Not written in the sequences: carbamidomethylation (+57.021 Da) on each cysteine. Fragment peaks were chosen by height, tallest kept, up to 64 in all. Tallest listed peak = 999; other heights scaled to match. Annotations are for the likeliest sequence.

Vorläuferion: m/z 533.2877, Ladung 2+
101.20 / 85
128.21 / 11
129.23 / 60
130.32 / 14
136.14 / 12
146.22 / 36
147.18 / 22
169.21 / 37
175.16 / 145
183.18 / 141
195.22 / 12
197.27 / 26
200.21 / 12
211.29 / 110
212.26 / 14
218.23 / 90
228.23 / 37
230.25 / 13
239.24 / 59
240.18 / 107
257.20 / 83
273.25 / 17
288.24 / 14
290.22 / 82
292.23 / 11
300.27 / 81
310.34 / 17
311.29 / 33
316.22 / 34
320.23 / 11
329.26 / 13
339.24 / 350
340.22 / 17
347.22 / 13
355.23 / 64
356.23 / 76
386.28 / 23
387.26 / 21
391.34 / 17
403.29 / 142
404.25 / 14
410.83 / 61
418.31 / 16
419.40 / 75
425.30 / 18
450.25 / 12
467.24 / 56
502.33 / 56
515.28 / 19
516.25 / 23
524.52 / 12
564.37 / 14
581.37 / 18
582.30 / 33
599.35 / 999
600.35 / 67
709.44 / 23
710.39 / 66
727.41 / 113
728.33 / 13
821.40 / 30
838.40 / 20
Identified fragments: 175.16 [y1]; 290.22 [y2]; 403.29 [y3]; 502.33 [y4]; 599.35 [y5]; 300.27 [y5²⁺]; 727.41 [y6]; 211.29 [b2]; 339.24 [b3]; 467.24 [b4]; 386.28 [y3-NH3]; 582.30 [y5-NH3]; 709.44 [y6-H2O]; 710.39 [y6-NH3]; 838.40 [y7-NH3]; 183.18 [a2]; 311.29 [a3]; 404.25 [y3+i]; 600.35 [y5+i]; 728.33 [y6+i]
Candidate: (pyro)-QVQQPVLDR
How sure: very strong, 99%
Modifications: cyclisation to pyroglutamate on the N-terminus
Chemical formula: C46H76N14O15
Error: -0.6 ppm
Matched intensity: 65%
Residues whose order the peaks leave open: Q1-V2

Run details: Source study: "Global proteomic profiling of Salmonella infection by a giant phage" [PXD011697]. The specimen is from Salmonella phage SPN3US. Sample conditions: material: cells; medium: M9CA medium with glucose. Digestion: trypsin. Instrument for these spectra: Orbitrap Fusion Lumos. Low-resolution MS/MS; allow 0.5 m/z on fragment masses.